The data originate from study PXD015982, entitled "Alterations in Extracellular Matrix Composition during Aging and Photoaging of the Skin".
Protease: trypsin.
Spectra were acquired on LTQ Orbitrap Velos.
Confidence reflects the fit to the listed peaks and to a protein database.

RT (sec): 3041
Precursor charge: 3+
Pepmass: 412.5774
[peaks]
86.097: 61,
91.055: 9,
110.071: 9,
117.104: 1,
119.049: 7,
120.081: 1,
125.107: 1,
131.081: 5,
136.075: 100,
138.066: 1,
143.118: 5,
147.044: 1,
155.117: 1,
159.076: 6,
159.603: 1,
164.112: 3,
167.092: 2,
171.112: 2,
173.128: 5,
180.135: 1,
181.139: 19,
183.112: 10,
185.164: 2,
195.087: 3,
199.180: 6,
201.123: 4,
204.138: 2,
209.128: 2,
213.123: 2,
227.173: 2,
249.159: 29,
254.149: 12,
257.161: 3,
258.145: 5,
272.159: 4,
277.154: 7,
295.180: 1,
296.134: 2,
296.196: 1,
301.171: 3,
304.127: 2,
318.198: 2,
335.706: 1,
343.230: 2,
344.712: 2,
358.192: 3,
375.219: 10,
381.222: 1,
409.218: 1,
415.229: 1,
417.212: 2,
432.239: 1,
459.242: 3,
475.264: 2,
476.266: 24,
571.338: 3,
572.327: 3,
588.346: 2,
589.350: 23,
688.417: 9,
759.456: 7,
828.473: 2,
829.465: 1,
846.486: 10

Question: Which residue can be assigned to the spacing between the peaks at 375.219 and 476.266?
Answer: The distance between the peaks is 101.047, which fits the residue mass of threonine (T), 101.048.

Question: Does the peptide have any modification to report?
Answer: Yes. Mods: a heavy SILAC label on R11.

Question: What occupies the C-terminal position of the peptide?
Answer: That is arginine (R).

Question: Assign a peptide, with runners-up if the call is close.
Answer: YLLSAVLTGHR[+6.0201]
P(correct): 0.99

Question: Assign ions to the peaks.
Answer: imm. L/I = 86.097, imm. H = 110.071, internal SA-CO = 131.081, imm. Y = 136.075, internal AV-CO = 143.118, internal SA = 159.076, y2++ = 159.603, y1-NH3+ = 164.112, internal GH-CO = 167.092, internal AV = 171.112, internal LS-CO = 173.128, y1+ = 181.139, internal LS-H2O = 183.112, internal GH = 195.087, internal LL-CO = 199.180, internal LS = 201.123, internal LL = 227.173, a2+ = 249.159, internal LSA-H2O = 254.149, internal SAV = 258.145, internal LSA = 272.159, b2+ = 277.154, y5++ = 295.180, internal TGH = 296.134, y2-NH3+ = 301.171, y2+ = 318.198, y6-H2O++ = 335.706, y6++ = 344.712, y3-NH3+ = 358.192, y3+ = 375.219, internal LTGH = 409.218, y8-NH3++ = 415.229, y4-NH3+ = 459.242, y4+ = 476.266, y5-H2O+ = 571.338, y5-NH3+ = 572.327, y5+ = 589.350, y6+ = 688.417, y7+ = 759.456, y8-H2O+ = 828.473, y8-NH3+ = 829.465, y8+ = 846.486